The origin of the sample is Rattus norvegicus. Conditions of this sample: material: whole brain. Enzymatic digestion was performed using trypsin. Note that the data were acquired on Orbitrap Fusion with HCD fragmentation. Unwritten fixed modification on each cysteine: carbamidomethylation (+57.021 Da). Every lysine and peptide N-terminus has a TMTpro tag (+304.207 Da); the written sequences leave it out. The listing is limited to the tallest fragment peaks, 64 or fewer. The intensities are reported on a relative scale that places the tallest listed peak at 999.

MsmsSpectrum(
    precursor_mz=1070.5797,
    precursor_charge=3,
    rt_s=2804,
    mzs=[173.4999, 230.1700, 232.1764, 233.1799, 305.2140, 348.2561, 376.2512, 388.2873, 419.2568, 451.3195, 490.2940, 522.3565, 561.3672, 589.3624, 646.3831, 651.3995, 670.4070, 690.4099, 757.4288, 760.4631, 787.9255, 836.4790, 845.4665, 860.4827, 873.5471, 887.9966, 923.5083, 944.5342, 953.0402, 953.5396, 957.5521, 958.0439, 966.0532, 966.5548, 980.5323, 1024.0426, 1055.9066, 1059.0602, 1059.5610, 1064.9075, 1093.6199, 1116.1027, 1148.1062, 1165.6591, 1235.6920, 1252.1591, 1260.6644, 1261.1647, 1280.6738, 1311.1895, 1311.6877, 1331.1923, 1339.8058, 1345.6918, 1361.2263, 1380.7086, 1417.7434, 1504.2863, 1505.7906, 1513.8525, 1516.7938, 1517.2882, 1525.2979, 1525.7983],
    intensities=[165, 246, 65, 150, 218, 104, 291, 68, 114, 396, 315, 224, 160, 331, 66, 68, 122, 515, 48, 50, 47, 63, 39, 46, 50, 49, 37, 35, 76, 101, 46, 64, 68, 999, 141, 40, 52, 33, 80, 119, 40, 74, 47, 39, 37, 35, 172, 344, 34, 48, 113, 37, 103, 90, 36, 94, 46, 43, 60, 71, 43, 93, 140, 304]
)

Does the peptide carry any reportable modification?
No.

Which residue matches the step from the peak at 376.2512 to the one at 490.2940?
Difference 114.0428, in line with asparagine (N) (residue mass 114.0429).

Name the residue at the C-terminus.
Lysine, i.e. K.

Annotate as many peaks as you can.
451.3195 y1+ +K
522.3565 y2+ +A
651.3995 y3+ +E
836.4790 y5+ +GQ
923.5083 y6+ +S
980.5323 y7+ +G
1093.6199 y8+ +L
1235.6920 y10+ +AA
953.0402 y16++
1148.1062 y20++
1260.6644 y22++ +PQ
1311.1895 y23++ +T
1417.7434 y25++ +NV
376.2512 b1+ +A
490.2940 b2+ +N
589.3624 b3+ +V
690.4099 b4+ +T
787.9255 b12++
1059.0602 b18++
944.5342 y16-NH3++
1252.1591 y22-NH3++
348.2561 a1+
561.3672 a3+
1064.9075 p-NH3+++
305.2140 intact tag
953.5396 y16++ isotope
1059.5610 b18++ isotope
1261.1647 y22++ isotope
1311.6877 y23++ isotope

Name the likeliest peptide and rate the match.
ANVTPQSSSELRPTTTAALGSGQEAK 99%

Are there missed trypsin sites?
Count: 0.